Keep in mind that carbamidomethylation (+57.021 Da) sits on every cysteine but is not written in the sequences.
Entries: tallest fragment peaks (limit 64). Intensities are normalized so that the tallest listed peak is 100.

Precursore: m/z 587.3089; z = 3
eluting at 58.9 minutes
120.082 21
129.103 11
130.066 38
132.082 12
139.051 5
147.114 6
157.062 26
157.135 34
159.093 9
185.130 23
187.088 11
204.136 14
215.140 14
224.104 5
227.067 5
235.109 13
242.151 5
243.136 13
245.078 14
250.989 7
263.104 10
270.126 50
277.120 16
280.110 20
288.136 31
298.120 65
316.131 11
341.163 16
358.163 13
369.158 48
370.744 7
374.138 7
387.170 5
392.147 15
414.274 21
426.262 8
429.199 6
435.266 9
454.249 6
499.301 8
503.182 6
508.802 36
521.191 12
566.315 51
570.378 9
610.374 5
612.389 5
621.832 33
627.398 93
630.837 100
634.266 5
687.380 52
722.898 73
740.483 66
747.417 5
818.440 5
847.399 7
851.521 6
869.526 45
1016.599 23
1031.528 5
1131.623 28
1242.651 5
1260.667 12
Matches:
1. Q[Deamidated]WALEDFEIGRPLGK, probability 0.99
Chemical formula: C81H122N20O24; Theoretical neutral mass: 1758.8941 Da; Share of listed intensity explained: 82%; Bonds covered: 12 of 14; Source protein: Aurora kinase A (AURKA, O14965); Neutral mass: 1758.905 Da; Residues the ladder does not order: Q1-W2, P12-L13
Fragment assignments:
147.114 y1
204.136 y2
414.274 y4
570.378 y5
627.398 y6
740.483 y7
370.744 y7++
869.526 y8
435.266 y8++
1016.599 y9
508.802 y9++
1131.623 y10
566.315 y10++
1260.667 y11
630.837 y11++
687.380 y12++
722.898 y13++
316.131 b2
387.170 b3
129.103 y1-H2O
610.374 y6-NH3
851.521 y8-H2O
426.262 y8-H2O++
1242.651 y11-H2O
621.832 y11-H2O++
298.120 b2-H2O
369.158 b3-H2O
288.136 a2
157.135 AL-CO internal
185.130 AL internal
215.140 LE-CO internal
227.067 ED-H2O internal
235.109 DF-CO internal
243.136 LE internal
245.078 ED internal
263.104 DF internal
277.120 FE internal
358.163 LED internal
374.138 EDF-H2O internal
392.147 EDF internal
429.199 ALED internal
521.191 EDFE internal
120.082 F immonium
159.093 W immonium

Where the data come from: The sample was prepared from Homo sapiens. The protease here was trypsin. For these spectra the fragmentation method was HCD.